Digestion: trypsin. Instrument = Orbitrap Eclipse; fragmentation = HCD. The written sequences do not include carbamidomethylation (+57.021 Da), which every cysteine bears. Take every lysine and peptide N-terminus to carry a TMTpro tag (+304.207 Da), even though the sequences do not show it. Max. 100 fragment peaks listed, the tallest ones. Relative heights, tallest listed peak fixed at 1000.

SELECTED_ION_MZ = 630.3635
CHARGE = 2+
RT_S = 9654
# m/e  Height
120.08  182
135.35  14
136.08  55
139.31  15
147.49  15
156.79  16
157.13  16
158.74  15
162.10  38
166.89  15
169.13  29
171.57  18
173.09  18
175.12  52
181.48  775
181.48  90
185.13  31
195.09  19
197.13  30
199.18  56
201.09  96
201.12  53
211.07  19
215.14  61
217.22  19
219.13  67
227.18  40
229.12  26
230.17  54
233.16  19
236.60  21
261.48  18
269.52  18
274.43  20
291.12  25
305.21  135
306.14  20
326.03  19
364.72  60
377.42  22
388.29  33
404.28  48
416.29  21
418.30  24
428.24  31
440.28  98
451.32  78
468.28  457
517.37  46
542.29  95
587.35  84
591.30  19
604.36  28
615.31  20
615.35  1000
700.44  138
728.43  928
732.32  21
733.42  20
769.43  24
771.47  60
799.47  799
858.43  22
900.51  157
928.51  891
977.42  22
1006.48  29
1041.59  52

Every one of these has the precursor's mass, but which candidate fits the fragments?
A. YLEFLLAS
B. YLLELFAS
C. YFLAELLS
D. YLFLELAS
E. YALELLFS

Answer: C (YFLAELLS). Matched b and y ions: 1 for A, 1 for B, 7 for C, 2 for D and 1 for E.

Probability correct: 0.95
Identified fragments: 219.13 -> y2; 468.28 -> b1; 615.35 -> b2; 728.43 -> b3; 799.47 -> b4; 928.51 -> b5; 1041.59 -> b6; 201.12 -> y2-H2O; 440.28 -> a1; 587.35 -> a2; 700.44 -> a3; 771.47 -> a4; 900.51 -> a5; 157.13 -> internal-LA-CO; 173.09 -> internal-AE-CO; 185.13 -> internal-LA; 199.18 -> internal-LL-CO; 201.09 -> internal-AE; 227.18 -> internal-LL; 120.08 -> imm. F; 136.08 -> imm. Y; 305.21 -> tag ion